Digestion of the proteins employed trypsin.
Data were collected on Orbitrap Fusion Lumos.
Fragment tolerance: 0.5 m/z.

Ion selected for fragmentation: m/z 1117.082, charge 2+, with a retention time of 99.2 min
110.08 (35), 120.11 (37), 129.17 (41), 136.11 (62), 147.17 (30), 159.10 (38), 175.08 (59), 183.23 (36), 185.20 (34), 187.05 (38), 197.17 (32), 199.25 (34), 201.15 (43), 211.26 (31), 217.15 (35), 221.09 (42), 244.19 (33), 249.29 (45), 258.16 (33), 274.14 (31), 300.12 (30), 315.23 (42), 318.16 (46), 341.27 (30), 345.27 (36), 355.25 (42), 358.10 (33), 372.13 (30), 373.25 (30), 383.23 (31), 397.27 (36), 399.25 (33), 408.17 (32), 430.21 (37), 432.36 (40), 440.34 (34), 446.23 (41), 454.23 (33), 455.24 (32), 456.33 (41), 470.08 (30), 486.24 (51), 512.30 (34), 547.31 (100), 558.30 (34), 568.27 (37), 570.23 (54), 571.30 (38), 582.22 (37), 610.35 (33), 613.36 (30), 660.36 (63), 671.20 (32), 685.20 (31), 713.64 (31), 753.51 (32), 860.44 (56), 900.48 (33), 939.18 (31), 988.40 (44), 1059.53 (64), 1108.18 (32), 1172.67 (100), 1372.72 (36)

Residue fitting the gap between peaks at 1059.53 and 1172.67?
Observed difference: 113.14. Matching residue: leucine or isoleucine (L/I). Residue mass: 113.08.

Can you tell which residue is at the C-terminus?
Lysine, K.

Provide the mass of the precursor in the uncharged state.
Taking the proton mass 1.00728 off the m/z and then multiplying by 2 gives 2232.149 Da.

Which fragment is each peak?
147.17: y1 +K; 446.23: y4 +EGL; 547.31: y5 +T; 660.36: y6 +I; 860.44: y8 +SI; 1059.53: y10 +AQ; 1172.67: y11 +L; 1372.72: y13 +TV; 187.05: b2 +DA; 258.16: b3 +A; 315.23: b4 +G; 430.21: b5 +D; 570.23: b7-H2O; 671.20: b8-H2O; 159.10: a2; 988.40: y9 or y20 2+; 1108.18: parent-H2O 2+

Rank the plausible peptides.
DAAGDGTTTATVLAQSIITEGLK - high

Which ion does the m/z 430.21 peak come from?
The annotation at m/z 430.21 is b5, which stands for the first 5 residues (DAAGD), charge 1+.

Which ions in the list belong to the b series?
b2, b3, b4 and b5.

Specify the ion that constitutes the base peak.
Ion: y11. m/z: 1172.67. Corresponds to the last 11 residues (LAQSIITEGLK), charge 1+.